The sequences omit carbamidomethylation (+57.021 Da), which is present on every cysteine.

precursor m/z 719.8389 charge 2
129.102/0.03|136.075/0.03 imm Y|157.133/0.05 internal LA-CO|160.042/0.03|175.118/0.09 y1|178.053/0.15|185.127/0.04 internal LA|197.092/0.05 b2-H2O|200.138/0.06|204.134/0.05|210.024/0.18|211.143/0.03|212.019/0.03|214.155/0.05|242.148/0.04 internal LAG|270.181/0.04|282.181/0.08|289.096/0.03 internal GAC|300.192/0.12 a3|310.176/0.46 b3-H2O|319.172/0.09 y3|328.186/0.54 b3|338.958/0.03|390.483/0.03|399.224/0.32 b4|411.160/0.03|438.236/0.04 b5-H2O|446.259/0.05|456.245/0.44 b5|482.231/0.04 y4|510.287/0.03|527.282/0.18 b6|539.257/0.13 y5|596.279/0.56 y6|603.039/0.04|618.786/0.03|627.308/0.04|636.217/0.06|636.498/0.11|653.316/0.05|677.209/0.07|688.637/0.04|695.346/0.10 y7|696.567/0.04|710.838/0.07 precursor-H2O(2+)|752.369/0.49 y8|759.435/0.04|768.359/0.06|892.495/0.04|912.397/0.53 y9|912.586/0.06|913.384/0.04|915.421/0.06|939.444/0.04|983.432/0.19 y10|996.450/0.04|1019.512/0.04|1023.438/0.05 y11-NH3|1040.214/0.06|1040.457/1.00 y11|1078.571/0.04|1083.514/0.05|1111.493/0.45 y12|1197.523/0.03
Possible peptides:
1) (+27.99)-VSLAGACGVGGYGSR (prob. 0.90)
Modifications: formylation on the N-terminus
Molecular formula: C59H95N19O21S
Calculated monoisotopic mass: 1437.6671 Da
Backbone bonds with an ion: 11 of 14
From protein: Keratin, type II cytoskeletal 5 (KRT5, P13647)
Protein positions: 49-63
Neutral mass: 1437.663 Da

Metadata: The biological source of the sample is Mus musculus. Experimental condition: material: keratinocytes; genotype: Cre-inducible TurboID-MAP3K1 transgenic. Cleavage enzyme: trypsin. Fragmentation by HCD; spectra measured on Orbitrap Eclipse.